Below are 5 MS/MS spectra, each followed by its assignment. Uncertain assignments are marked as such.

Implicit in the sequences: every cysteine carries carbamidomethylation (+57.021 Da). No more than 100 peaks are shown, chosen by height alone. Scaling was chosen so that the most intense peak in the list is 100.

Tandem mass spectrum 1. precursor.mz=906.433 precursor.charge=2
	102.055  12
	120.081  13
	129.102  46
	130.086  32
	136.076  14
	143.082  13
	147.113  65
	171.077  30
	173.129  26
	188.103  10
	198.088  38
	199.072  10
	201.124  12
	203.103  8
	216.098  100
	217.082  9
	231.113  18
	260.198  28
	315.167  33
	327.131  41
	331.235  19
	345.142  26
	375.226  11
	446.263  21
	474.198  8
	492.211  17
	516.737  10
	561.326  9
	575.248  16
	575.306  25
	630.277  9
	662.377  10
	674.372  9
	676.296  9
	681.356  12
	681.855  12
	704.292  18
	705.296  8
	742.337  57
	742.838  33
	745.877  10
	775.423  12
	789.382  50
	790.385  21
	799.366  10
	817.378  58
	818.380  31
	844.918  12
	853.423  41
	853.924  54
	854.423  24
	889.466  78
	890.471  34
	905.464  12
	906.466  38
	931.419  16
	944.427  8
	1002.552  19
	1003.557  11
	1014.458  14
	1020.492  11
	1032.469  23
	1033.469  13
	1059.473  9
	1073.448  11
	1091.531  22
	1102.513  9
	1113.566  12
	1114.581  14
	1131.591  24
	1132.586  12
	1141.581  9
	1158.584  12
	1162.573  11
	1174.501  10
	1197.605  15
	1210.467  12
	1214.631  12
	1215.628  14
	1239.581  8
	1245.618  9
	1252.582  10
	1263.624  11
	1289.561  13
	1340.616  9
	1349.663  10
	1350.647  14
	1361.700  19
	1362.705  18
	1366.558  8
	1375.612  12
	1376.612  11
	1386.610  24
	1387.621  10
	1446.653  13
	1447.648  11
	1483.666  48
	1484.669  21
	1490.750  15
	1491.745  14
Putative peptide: SQVFSTAADN[+0.9840]QTSVDIK - 0.85 or SQVFSTAADNQ[+0.9840]TSVDIK - 0.10
Too few site-determining ions to place the modification firmly.
Chemical formula: C76H122N20O31
Observed mass: 1810.851 Da
Annotated peaks, taking the likeliest candidate:
216.10: b(2)
147.11: y(1)
853.92: y(16)-H2O++
129.10: y(1)-H2O
327.13: internal N[+0.9840]QT-H2O
198.09: b(2)-H2O
315.17: b(3)
130.09: y(1)-NH3
260.20: y(2)
345.14: internal N[+0.9840]QT
854.42: y(16)-H2O++ iso1
1091.53: y(10)
1350.65: y(13)
120.08: immonium F
1162.57: y(11)
1020.49: y(9)
375.23: y(3)
1263.62: y(12)
188.10: a(2)
199.07: b(2)-NH3
662.38: y(6)
1245.62: y(12)-H2O
561.33: y(5)

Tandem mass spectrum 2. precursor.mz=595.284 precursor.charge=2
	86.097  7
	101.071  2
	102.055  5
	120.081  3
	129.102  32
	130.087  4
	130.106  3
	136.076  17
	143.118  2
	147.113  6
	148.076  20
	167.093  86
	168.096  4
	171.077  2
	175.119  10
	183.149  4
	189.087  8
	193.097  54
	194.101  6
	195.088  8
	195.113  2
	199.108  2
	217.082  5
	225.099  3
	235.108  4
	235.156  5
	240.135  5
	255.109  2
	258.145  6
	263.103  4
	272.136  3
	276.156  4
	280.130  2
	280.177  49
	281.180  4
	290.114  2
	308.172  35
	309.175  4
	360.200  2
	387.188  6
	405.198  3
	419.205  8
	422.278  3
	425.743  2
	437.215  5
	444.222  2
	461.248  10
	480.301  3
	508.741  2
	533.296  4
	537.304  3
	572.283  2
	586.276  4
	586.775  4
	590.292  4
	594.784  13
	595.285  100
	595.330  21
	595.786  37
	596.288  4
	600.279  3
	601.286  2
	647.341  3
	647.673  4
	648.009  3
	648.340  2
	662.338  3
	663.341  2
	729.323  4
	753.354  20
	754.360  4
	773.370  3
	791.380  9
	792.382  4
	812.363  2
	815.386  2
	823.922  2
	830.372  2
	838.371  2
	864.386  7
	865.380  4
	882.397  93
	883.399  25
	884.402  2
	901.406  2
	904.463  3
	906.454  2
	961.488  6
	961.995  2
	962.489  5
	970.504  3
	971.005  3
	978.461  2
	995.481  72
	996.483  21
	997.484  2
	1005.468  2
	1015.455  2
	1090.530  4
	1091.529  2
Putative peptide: [+42.0106]-KHETNDFQ[+0.9840]K - 0.75 or K[+42.0106]HETNDFQ[+0.9840]K - 0.15
Too few site-determining ions to place the modification firmly.
Observed mass: 1188.553 Da
Annotated peaks, taking the likeliest candidate:
595.29: prec++
280.18: a(2)
595.79: prec++ iso1
308.17: b(2)
129.10: y(1)-H2O
419.21: b(3)-H2O
147.11: y(1)
258.15: y(2)-H2O
102.06: immonium E
437.22: b(3)
276.16: y(2)
130.09: y(1)-NH3
586.28: prec-H2O++
596.29: prec++ iso2
281.18: a(2) iso1
309.18: b(2) iso1
586.78: prec-H2O++ iso1
130.11: y(1)-H2O iso1
120.08: immonium F
143.12: a(1)

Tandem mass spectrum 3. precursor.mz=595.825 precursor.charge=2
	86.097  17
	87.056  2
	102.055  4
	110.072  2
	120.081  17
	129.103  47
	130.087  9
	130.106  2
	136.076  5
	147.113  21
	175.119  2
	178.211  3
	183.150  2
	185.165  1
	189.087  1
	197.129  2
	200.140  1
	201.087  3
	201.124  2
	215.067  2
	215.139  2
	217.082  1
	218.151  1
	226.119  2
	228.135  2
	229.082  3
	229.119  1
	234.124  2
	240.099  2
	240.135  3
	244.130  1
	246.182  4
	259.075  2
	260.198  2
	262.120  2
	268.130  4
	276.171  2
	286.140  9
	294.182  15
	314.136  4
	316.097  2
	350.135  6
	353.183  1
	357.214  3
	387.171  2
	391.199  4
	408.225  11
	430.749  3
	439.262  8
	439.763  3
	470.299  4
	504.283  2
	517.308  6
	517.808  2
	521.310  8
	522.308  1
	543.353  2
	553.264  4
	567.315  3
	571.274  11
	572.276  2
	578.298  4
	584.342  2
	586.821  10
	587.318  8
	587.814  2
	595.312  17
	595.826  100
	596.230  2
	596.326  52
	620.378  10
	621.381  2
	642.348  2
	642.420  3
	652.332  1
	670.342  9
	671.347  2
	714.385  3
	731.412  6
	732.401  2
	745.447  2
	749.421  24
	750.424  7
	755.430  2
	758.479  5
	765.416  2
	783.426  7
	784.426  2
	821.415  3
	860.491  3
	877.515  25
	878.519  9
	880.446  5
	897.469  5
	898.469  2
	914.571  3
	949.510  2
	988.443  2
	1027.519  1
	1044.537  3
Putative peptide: no reliable match
Observed mass: 1189.635 Da

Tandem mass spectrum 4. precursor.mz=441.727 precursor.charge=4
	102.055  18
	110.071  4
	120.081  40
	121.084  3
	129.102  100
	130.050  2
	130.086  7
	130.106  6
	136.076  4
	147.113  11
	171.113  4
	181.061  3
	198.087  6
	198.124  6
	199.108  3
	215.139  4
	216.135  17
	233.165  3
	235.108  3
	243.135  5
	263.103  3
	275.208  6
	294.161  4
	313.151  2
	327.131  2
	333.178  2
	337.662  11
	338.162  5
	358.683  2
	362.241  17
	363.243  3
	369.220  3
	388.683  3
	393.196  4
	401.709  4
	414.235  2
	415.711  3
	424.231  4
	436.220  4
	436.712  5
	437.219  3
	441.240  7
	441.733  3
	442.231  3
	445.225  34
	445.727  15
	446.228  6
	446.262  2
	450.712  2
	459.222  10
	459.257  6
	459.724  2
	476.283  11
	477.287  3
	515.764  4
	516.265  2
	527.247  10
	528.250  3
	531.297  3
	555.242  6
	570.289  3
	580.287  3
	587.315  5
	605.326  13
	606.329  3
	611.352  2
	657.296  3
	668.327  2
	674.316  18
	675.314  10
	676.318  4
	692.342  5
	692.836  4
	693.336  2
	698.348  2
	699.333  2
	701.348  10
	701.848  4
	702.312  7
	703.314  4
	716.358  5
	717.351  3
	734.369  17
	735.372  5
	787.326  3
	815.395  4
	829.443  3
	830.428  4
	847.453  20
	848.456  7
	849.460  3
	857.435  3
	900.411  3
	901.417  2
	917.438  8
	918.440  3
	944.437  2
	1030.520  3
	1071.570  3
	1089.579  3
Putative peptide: unidentified
Observed mass: 1762.879 Da

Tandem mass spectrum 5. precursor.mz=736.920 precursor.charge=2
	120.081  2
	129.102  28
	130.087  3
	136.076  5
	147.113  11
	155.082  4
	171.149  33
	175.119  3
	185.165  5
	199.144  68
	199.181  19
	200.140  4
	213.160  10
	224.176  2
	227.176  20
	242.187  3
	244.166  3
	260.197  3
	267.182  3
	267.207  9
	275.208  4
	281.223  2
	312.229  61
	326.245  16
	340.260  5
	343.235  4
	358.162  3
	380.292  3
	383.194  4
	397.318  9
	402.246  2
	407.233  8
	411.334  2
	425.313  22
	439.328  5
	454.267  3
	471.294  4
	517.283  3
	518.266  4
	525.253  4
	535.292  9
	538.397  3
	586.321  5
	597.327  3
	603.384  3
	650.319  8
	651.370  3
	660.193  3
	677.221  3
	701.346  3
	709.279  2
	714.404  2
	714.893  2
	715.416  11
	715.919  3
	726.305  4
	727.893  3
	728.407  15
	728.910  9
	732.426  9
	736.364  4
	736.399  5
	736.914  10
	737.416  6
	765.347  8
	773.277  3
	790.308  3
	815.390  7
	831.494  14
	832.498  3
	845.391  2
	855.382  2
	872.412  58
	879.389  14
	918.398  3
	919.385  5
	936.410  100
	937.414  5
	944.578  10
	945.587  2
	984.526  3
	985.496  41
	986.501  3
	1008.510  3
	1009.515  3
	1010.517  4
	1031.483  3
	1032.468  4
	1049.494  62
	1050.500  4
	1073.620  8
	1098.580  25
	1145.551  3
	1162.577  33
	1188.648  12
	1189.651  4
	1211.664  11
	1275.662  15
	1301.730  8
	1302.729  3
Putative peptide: no confident match
Observed mass: 1471.825 Da

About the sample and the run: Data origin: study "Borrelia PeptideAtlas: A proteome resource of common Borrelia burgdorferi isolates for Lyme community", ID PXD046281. Sample origin: Borreliella burgdorferi.